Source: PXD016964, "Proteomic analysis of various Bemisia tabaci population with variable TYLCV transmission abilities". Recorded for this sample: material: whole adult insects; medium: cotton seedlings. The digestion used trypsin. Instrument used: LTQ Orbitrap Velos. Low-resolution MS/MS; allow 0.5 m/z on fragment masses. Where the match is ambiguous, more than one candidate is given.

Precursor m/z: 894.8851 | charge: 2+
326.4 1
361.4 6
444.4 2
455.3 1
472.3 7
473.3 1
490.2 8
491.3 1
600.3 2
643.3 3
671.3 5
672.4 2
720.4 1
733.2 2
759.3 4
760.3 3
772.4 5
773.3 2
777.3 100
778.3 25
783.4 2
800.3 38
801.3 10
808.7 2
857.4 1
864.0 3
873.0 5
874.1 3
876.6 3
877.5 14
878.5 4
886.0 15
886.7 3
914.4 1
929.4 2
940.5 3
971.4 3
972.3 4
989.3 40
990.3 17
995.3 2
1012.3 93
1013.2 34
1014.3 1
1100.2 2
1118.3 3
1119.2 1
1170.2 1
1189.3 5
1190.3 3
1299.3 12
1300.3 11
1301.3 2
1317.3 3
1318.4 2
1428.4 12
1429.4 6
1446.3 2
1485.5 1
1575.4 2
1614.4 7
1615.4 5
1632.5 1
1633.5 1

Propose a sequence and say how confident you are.
GREEQAEPDGTEEGER (prob. 0.99)

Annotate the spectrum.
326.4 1 unknown
361.4 6 unknown
444.4 2 unknown
455.3 1 unknown
472.3 7 unknown
473.3 1 unknown
490.2 8 y4
491.3 1 y4 isotope
600.3 2 b5
643.3 3 a6
671.3 5 b6
672.4 2 b6 isotope
720.4 1 unknown
733.2 2 unknown
759.3 4 y7-H2O
760.3 3 unknown
772.4 5 a7
773.3 2 unknown
777.3 100 y7
778.3 25 y7 isotope
783.4 2 b7-NH3
800.3 38 b7
801.3 10 b7 isotope
808.7 2 unknown
857.4 1 unknown
864.0 3 unknown
873.0 5 unknown
874.1 3 unknown
876.6 3 unknown
877.5 14 unknown
878.5 4 unknown
886.0 15 p-H2O^2
886.7 3 unknown
914.4 1 unknown
929.4 2 unknown
940.5 3 unknown
971.4 3 y9-H2O
972.3 4 y9-NH3
989.3 40 y9
990.3 17 y9 isotope
995.3 2 unknown
1012.3 93 b9
1013.2 34 b9 isotope
1014.3 1 unknown
1100.2 2 unknown
1118.3 3 y10
1119.2 1 y10 isotope
1170.2 1 unknown
1189.3 5 y11
1190.3 3 y11 isotope
1299.3 12 b12
1300.3 11 b12 isotope
1301.3 2 unknown
1317.3 3 y12
1318.4 2 y12 isotope
1428.4 12 b13
1429.4 6 unknown
1446.3 2 unknown
1485.5 1 unknown
1575.4 2 unknown
1614.4 7 b15
1615.4 5 b15 isotope
1632.5 1 unknown
1633.5 1 unknown

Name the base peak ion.
It is y7 at m/z 777.3: the last 7 residues (GTEEGER), charge 1+.